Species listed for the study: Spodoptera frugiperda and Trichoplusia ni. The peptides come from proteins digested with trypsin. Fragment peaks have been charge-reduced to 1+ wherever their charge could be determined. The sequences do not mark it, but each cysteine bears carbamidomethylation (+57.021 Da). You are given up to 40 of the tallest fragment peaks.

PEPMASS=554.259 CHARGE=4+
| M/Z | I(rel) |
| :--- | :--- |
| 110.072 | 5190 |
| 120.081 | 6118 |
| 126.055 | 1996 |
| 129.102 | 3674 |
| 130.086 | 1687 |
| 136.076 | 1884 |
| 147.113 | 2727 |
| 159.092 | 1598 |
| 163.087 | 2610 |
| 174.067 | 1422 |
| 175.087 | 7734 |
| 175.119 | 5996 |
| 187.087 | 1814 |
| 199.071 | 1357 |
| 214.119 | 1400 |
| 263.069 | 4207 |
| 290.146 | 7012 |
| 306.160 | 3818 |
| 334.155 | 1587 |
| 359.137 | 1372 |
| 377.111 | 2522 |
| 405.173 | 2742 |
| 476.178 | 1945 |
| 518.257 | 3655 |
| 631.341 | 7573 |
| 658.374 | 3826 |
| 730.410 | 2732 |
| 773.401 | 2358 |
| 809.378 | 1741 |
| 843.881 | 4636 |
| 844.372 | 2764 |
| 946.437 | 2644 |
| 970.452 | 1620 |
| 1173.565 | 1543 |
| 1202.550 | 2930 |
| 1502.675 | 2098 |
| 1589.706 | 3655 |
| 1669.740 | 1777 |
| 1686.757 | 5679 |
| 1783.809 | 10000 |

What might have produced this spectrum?
FWPPPSYHAENDDNVNRR (prob. 0.99)

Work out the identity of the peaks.
110.072 (imm. H), 120.081 (imm. F), 136.076 (imm. Y), 159.092 (imm. W), 175.119 (y1), 214.119 (internal-NV), 306.160 (a2), 334.155 (b2), 658.374 (y5), 773.401 (y6), 843.881 (y14^2+), 1202.550 (y10), 1502.675 (y12), 1589.706 (y13), 1669.740 (y14-NH3), 1686.757 (y14), 1783.809 (y15)